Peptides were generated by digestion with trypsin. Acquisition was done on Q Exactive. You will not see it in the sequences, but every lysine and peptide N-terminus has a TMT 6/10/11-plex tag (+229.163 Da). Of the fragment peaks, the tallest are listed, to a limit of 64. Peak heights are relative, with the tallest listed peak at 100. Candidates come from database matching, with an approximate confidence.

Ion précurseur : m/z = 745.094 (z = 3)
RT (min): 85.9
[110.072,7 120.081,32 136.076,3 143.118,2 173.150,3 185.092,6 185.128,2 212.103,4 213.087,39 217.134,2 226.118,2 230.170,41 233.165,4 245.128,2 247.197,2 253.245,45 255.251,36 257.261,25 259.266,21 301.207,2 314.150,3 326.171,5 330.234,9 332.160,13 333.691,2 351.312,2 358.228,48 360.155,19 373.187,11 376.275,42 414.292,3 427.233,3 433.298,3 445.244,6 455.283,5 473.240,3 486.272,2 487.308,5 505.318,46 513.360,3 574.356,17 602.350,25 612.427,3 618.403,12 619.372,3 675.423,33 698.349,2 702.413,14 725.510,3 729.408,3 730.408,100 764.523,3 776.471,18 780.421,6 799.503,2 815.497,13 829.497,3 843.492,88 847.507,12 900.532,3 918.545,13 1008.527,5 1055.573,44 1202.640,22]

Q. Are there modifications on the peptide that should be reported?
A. Nope.

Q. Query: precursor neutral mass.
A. The expression (m/z − 1.00728) × 3 evaluates to 2232.260 Da.

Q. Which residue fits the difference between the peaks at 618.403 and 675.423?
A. The peaks are 57.020 apart, matching glycine (G) with residue mass 57.021.

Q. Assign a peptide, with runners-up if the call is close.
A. QPFQLPDFIAATGIEK (prob. 0.99)

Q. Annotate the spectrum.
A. 376.275 (y1 +K), 505.318 (y2 +E), 618.403 (y3 +I), 675.423 (y4 +G), 776.471 (y5 +T), 847.507 (y6 +A), 918.545 (y7 +A), 358.228 (b1 +Q), 455.283 (b2 +P), 602.350 (b3 +F), 730.408 (b4 +Q), 843.492 (b5 +L), 1055.573 (b7 +PD), 1202.640 (b8 +F), 487.308 (y2-H2O), 829.497 (y6-H2O), 900.532 (y7-H2O), 330.234 (a1), 574.356 (a3), 702.413 (a4), 815.497 (a5), 185.092 (int(PD-CO)), 185.128 (int(IA)), 213.087 (int(PD)), 217.134 (int(PF-CO)), 245.128 (int(PF)), 326.171 (int(LPD)), 360.155 (int(PDF)), 373.187 (int(PFQ)), 473.240 (int(LPDF)), 486.272 (int(PFQL)), 698.349 (int(PFQLPD)), 120.081 (imm F), 230.170 (tag ion)

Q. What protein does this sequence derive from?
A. PSP proline-rich domain-containing protein (KIW84_015466, A0A9D5BR06, Pisum sativum), residues 219 to 234 (not unique: other genes encoding it, 2).

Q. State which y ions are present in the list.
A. y1, y2, y3, y4, y5, y6 and y7.

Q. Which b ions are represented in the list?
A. b1, b2, b3, b4, b5, b7 and b8.